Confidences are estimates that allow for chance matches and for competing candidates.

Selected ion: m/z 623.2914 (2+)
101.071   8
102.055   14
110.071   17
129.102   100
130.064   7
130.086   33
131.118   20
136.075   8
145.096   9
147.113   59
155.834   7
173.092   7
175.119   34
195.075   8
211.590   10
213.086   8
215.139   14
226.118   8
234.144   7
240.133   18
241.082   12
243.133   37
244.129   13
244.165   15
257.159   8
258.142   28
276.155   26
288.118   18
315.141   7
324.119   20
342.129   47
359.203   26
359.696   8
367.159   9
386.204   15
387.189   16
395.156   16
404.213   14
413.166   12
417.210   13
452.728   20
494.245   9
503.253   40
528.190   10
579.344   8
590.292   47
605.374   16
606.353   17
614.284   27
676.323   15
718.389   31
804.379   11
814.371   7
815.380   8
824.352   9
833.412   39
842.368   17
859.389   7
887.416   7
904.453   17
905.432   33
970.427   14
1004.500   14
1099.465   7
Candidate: (-17.03)-QETADKWQEK, firm
PTMs: cyclisation to pyroglutamate on the N-terminus; Formula: C54H80N14O20; Mass error: +0.7 ppm; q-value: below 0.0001; Neutral mass: 1244.568 Da; Order taken from the database: Q1-E2
Marked peaks: 147.113 is y1+ +K, 276.155 is y2+ +E, 404.213 is y3+ +Q, 590.292 is y4+ +W, 718.389 is y5+ +K, 359.696 is y5++, 833.412 is y6+ +D, 417.210 is y6++, 904.453 is y7+ +A, 452.728 is y7++, 503.253 is y8++ +T, 241.082 is b2+ +(-17.03)-QE, 342.129 is b3+ +T, 413.166 is b4+ +A, 528.190 is b5+ +D, 842.368 is b7+ +KW, 970.427 is b8+ +Q, 1099.465 is b9+ +E, 129.102 is y1-H2O+, 130.086 is y1-NH3+, 258.142 is y2-H2O+, 386.204 is y3-H2O+, 387.189 is y3-NH3+, 887.416 is y7-NH3+, 494.245 is y8-H2O++, 324.119 is b3-H2O+, 395.156 is b4-H2O+, 824.352 is b7-H2O+, 213.086 is a2+, 814.371 is a7+, 614.284 is precursor-H2O++, 145.096 is internal-TA-CO, 173.092 is internal-TA, 244.129 is internal-DK, 288.118 is internal-TAD, 315.141 is internal-WQ, 101.071 is immonium Q, 102.055 is immonium E

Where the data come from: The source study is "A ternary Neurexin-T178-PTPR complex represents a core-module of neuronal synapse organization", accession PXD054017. Species in the dataset: Mus musculus and Rattus norvegicus. Sample conditions: material: brain membrane fraction; treatment: none (input membranes); method: Q Exactive HF-X, HCD top25. The protease used was trypsin. Fragmentation was carried out by HCD.